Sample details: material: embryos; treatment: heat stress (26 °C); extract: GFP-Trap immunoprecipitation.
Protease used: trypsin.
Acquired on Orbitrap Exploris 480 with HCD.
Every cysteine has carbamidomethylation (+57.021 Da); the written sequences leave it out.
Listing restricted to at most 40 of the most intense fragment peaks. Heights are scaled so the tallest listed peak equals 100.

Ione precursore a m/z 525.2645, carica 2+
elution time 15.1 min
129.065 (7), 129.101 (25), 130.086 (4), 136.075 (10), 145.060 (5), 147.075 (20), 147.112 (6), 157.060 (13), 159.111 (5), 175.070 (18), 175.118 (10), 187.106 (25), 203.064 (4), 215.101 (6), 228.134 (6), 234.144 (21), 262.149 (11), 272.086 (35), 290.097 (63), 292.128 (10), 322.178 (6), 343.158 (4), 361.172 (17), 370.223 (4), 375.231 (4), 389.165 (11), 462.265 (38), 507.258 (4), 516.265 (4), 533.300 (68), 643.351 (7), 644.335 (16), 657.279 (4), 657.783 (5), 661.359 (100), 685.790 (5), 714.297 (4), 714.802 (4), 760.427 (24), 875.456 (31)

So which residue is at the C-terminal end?
That is arginine (R).

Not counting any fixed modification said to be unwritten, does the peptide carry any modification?
No modification to report.

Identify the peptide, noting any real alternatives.
SSDVQASISR (confidence 99%)

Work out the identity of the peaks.
175.118 y1+ | 262.149 y2+ | 375.231 y3+ | 462.265 y4+ | 533.300 y5+ | 661.359 y6+ | 760.427 y7+ | 875.456 y8+ | 175.070 b2+ | 290.097 b3+ | 389.165 b4+ | 643.351 y6-H2O+ | 644.335 y6-NH3+ | 322.178 y6-H2O++ | 157.060 b2-H2O+ | 272.086 b3-H2O+ | 657.279 b7-H2O+ | 147.075 a2+ | 361.172 a4+ | 187.106 internal DV-CO | 203.064 internal SD | 215.101 internal DV | 228.134 internal VQ | 343.158 internal DVQ

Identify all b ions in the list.
b2, b3 and b4.

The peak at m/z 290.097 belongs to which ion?
The peak at m/z 290.097 belongs to b3+, i.e. the first 3 residues (SSD), charge 1+.